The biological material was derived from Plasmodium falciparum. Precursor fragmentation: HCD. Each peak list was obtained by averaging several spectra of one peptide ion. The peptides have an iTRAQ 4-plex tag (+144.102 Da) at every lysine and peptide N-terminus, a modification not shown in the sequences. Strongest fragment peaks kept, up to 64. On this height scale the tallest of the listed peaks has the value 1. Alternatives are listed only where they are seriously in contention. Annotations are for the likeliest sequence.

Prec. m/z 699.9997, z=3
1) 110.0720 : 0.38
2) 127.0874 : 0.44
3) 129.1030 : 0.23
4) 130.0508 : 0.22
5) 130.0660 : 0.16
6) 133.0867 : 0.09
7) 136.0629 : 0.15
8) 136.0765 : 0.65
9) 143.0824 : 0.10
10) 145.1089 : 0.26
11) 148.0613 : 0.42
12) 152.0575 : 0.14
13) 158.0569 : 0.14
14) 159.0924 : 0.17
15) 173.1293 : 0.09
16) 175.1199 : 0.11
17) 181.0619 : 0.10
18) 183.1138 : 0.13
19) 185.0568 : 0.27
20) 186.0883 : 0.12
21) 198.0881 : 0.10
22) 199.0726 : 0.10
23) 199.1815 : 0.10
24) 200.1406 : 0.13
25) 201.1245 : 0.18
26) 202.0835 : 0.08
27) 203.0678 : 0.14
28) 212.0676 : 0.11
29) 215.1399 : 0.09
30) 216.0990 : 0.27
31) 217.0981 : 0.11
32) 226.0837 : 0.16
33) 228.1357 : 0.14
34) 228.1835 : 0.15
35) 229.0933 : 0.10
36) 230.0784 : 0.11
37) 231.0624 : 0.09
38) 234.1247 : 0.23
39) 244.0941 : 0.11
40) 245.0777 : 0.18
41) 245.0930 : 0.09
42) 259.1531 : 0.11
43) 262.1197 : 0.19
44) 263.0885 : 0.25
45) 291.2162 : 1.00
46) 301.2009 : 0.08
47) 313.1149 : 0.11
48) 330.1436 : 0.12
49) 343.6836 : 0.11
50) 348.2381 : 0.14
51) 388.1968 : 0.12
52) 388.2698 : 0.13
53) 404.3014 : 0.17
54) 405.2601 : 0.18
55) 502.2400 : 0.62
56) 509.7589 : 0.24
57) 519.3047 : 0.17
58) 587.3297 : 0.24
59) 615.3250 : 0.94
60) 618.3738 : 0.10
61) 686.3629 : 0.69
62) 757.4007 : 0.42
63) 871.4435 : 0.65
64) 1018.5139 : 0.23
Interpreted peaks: {"148.0613": "y1 +E", "263.0885": "y2 +D", "259.1531": "b1 +N", "388.1968": "b2 +E", "502.2400": "b3 +N", "615.3250": "b4 +L", "686.3629": "b5 +A", "757.4007": "b6 +A", "871.4435": "b7 +N", "1018.5139": "b8 +F", "130.0508": "y1-H2O", "245.0777": "y2-H2O", "587.3297": "a4", "330.1436": "SQN internal", "145.1089": "intact tag"}
Peptide matches:
1. NENLAANFLLSQNFDDE (prob. 99%)
Elemental formula: C88[13C]3H136N23[15N]O33 | Calculated mass: 2096.9773 Da | Intensity explained: 39% | Backbone bonds with an ion: 10 of 16 | Order not shown by the fragments: L9-D15